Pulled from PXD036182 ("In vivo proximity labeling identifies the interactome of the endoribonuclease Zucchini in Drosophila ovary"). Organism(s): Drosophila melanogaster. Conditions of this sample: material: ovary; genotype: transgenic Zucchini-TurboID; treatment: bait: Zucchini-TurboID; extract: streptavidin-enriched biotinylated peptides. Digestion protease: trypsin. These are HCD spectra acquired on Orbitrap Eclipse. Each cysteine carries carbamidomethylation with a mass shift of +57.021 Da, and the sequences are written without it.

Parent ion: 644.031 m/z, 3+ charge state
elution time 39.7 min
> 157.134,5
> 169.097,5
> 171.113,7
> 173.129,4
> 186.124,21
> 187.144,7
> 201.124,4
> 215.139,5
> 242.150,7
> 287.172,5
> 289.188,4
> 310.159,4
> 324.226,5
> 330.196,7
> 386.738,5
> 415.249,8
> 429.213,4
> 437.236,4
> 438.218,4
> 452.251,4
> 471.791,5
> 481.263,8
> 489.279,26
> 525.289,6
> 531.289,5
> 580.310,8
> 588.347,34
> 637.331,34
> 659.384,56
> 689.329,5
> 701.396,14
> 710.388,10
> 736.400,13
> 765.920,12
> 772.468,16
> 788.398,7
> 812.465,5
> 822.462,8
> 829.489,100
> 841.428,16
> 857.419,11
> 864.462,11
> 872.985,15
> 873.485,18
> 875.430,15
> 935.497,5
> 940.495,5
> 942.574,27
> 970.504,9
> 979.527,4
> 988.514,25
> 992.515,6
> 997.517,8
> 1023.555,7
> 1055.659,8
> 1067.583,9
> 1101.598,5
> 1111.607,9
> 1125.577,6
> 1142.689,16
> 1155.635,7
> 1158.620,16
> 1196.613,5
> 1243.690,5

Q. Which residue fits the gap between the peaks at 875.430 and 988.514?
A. Between the peaks lies a gap of 113.084, matching leucine or isoleucine (L/I), for which the residue mass is 113.084.

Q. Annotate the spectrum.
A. y4 489.279; y5 +V 588.347; y6 +A 659.384; y6²⁺ 330.196; y7 +L 772.468; y7²⁺ 386.738; y8 +G 829.489; y8²⁺ 415.249; y9 +I 942.574; y9²⁺ 471.791; y10 +L 1055.659; y11 +S 1142.689; y13²⁺ +CV 701.396; y14²⁺ +E 765.920; y15²⁺ +I 822.462; y16²⁺ +T 872.985; b2 +GK 186.124; b3 +T 287.172; b6 +IEC 689.329; b7 +V 788.398; b8 +S 875.430; b8²⁺ 438.218; b9 +L 988.514; b10 +I 1101.598; b11 +G 1158.620; y8-NH3 812.465; b2-NH3 169.097; b8-H2O 857.419; b8-H2O²⁺ 429.213; b9-H2O 970.504; internal IG 171.113; internal SL-CO 173.129; internal TI-CO 187.144; internal SL 201.124; internal TI 215.139; internal GLA 242.150; y16²⁺ iso1 873.485

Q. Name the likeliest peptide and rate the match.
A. GKTIECVSLIGLAVGREK
ID confidence: very high
Likely co-fragmented peptide: KAFSYLMVGAGAVGGAYAAK [z=3] - y3 289.188; y4 452.251; y6 580.310; y7 637.331; b6 710.388; y8 736.400; b7 841.428; y10 864.462; y11 935.497; b8 940.495; y12 992.515; b9 997.517; b11 1125.577; b12 1196.613